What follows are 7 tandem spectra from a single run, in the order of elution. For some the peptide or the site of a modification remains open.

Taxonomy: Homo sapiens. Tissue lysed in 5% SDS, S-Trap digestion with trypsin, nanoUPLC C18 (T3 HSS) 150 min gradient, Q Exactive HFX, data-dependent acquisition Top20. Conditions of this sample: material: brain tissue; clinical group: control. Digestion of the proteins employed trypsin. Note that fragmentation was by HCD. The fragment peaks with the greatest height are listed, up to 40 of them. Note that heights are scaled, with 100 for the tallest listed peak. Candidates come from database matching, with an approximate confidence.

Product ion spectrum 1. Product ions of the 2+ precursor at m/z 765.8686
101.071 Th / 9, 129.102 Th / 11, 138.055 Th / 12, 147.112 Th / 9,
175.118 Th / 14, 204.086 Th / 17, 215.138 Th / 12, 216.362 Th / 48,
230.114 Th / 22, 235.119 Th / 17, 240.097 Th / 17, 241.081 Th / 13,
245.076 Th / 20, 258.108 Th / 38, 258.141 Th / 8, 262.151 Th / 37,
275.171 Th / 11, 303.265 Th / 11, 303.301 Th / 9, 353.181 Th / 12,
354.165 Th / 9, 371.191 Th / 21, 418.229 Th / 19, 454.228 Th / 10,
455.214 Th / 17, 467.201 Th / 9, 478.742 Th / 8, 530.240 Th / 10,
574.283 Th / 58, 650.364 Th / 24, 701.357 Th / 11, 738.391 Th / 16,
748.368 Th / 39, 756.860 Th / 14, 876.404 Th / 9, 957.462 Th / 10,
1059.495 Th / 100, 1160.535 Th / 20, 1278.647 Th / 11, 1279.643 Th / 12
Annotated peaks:
y10+ 1059.495
y5+ 574.283
b2+ 258.108
a2+ 230.114
b3+ 371.191
y11+ 1160.535
b4-NH3+ 455.214
b2-H2O+ 240.097
p-H2O++ 756.860
b2-NH3+ 241.081
int. LT 215.138
b3-H2O+ 353.181
y2+ 275.171
y1-H2O+ 129.102
b4-H2O+ 454.228
a1+ 101.071
y1+ 147.112
b3-NH3+ 354.165
y2-NH3+ 258.141
Call: QELTPSTAEPSDQK
Chance of being right: 90%
Share of listed intensity explained: 53%
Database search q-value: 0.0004
Taxon: Homo sapiens
Measured neutral mass: 1529.723 Da
Specificity: one end was not made by the enzyme

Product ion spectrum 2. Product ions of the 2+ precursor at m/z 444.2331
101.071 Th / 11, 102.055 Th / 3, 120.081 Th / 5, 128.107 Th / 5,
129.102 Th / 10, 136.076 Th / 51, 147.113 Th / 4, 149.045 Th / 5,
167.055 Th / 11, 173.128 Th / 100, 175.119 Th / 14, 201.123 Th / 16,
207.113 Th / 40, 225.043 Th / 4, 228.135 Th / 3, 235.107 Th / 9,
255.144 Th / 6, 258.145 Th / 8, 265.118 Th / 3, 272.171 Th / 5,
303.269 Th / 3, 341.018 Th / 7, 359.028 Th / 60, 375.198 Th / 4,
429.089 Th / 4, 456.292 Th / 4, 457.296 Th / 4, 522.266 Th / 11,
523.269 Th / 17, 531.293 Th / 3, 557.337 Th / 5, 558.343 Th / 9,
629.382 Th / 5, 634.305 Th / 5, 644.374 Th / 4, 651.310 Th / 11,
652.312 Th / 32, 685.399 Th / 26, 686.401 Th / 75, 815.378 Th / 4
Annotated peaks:
y1+ 175.119
y5+ 644.374
imm(E) 102.055
y4+ 531.293
Call: NELNELR
Chance of being right: 60%
Measured neutral mass: 886.452 Da

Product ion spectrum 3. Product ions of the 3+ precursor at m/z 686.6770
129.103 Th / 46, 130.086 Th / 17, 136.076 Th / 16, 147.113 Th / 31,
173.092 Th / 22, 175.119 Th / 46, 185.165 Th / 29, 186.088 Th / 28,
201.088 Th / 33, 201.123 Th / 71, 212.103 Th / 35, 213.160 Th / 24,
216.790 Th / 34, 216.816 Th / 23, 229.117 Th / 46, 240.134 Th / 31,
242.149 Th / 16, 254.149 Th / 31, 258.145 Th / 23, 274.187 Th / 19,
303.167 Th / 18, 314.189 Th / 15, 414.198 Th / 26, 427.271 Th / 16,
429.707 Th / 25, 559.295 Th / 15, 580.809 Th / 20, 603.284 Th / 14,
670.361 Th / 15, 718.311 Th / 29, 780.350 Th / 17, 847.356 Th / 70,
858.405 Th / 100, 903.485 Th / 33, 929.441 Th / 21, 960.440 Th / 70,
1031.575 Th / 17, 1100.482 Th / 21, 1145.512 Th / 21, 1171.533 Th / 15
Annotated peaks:
y8+ 960.440
y7+ 847.356
y1+ 175.119
y6+ 718.311
int. DLGQ 414.198
y10+ 1145.512
y5+ 603.284
Call: IAQASGRDLGQIEDNDQAR picked at isotope +1
Chance of being right: 90%
Share of listed intensity explained: 23%
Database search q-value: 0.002
Taxon: Homo sapiens
Measured neutral mass: 2057.009 Da (M+1 peak)

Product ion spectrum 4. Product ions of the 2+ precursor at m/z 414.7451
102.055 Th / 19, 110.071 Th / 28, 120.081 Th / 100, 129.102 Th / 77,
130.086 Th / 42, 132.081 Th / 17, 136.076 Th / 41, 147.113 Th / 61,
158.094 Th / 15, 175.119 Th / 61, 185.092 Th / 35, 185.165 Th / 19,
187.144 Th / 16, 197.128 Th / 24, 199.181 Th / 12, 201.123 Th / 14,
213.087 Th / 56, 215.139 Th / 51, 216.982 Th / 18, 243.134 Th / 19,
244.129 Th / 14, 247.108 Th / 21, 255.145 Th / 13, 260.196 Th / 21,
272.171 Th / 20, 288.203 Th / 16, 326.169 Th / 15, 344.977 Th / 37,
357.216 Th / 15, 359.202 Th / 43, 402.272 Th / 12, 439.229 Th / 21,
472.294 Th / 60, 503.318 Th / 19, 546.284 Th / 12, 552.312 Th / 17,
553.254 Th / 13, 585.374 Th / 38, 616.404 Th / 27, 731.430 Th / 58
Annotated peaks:
y1-H2O+ 129.102
y1+ 147.113
y7+ 731.430
b2+ 213.087
y1-NH3+ 130.086
a2+ 185.092
y6+ 616.404
y2+ 260.196
y5+ 503.318
y7-H2O++ 357.216
b3+ 326.169
int. TAA 244.129
y4+ 402.272
Call: PDLTAALK
Chance of being right: 99%
Share of listed intensity explained: 37%
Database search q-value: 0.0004
Taxon: Homo sapiens
Measured neutral mass: 827.476 Da

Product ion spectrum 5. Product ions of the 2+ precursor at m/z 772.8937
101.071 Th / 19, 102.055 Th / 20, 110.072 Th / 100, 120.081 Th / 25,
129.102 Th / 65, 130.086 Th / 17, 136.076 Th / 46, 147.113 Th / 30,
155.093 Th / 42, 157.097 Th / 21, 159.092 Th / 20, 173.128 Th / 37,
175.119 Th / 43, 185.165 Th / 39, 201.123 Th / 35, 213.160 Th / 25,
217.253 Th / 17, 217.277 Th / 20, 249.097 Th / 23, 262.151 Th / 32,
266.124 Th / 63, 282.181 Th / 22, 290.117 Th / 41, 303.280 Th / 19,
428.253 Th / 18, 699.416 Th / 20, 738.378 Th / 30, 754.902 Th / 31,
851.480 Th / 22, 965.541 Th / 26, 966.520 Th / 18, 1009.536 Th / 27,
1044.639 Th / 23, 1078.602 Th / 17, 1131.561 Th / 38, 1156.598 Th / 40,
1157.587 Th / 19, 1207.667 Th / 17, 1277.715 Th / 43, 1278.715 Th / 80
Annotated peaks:
y1-H2O+ 129.102
imm(Y) 136.076
b3+ 290.117
y12+ 1156.598
y2-NH3+ 201.123
y1+ 147.113
y8+ 738.378
y11+ 1009.536
imm(F) 120.081
y1-NH3+ 130.086
Call: AAM[Oxidation]VFSALGAAYGTAK
Chance of being right: 90%
Share of listed intensity explained: 28%
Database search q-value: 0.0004
Taxon: Homo sapiens
Measured neutral mass: 1543.773 Da
Specificity: one end was not made by the enzyme

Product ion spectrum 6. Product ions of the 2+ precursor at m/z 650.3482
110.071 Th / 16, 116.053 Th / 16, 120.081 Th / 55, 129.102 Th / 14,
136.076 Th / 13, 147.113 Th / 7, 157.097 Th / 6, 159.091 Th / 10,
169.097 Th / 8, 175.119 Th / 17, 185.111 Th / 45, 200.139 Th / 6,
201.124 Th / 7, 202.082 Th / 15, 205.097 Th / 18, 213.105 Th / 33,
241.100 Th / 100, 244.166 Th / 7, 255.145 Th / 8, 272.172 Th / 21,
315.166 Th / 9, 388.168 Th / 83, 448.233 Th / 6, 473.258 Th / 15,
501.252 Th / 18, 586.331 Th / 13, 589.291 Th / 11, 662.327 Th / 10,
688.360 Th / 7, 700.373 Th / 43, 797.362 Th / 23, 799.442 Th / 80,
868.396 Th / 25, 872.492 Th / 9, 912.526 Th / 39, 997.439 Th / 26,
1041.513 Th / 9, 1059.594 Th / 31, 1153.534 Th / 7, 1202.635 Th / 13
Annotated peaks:
b8+ 799.442
imm(F) 120.081
b7+ 700.373
y4+ 501.252
y1-H2O+ 129.102
y1+ 147.113
y2+ 244.166
Call: KFGQPAAVPC[Carbamidomethyl]PK
Chance of being right: 55%
Measured neutral mass: 1298.682 Da

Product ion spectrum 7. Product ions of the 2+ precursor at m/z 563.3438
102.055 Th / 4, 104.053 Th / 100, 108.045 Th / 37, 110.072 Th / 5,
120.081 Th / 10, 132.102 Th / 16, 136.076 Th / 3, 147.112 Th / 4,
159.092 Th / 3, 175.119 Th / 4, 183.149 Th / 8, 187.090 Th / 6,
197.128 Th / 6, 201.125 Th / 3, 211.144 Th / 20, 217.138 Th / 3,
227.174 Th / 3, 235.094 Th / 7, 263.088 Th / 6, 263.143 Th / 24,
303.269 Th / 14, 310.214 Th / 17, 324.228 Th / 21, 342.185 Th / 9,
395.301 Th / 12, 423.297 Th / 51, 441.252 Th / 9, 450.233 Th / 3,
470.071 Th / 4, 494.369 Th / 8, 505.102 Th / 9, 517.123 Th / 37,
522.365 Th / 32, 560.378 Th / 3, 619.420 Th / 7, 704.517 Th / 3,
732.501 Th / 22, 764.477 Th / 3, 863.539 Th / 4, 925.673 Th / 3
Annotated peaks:
imm(M) 104.053
b4+ 423.297
b5+ 522.365
y2+ 263.143
b7+ 732.501
int. PII 324.228
int. PI 211.144
b3+ 310.214
y1+ 132.102
a4+ 395.301
int. VPIM 441.252
int. PIM 342.185
int. PI-CO 183.149
a5+ 494.369
b6+ 619.420
int. MM-CO 235.094
int. MM 263.088
b2+ 197.128
b8+ 863.539
int. II 227.174
Call: VPIIVPIMML
Chance of being right: 99%
Share of listed intensity explained: 71%
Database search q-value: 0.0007
Measured neutral mass: 1124.673 Da
Specificity: one end was not made by the enzyme